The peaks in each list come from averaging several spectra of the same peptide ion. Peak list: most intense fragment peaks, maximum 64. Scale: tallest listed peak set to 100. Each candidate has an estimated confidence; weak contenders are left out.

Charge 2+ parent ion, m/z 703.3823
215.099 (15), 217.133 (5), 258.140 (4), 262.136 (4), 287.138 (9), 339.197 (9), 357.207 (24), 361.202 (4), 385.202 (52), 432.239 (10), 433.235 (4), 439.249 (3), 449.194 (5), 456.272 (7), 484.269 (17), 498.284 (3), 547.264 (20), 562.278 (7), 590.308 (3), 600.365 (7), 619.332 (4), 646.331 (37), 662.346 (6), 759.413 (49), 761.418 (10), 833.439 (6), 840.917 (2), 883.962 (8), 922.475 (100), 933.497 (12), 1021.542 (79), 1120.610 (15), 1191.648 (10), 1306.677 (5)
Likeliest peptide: VDAVVYLVDAVDK [99%]
Molecular formula: C64H104N14O21
Calculated monoisotopic mass: 1404.7500 Da
Share of listed intensity explained: 82%
Bond coverage: 11 of 12
Fragment annotation: y2 = 262.136, y3 = 361.202, y4 = 432.239, y5 = 547.264, y6 = 646.331, y7 = 759.413, y8 = 922.475, y9 = 1021.542, y10 = 1120.610, y11 = 1191.648, y12 = 1306.677, b2 = 215.099, b4 = 385.202, b5 = 484.269, a3 = 258.140, a4 = 357.207, a5 = 456.272, int(AVVY) = 433.235

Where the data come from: Organism: Zea mays. Ion dissociation was performed by CID.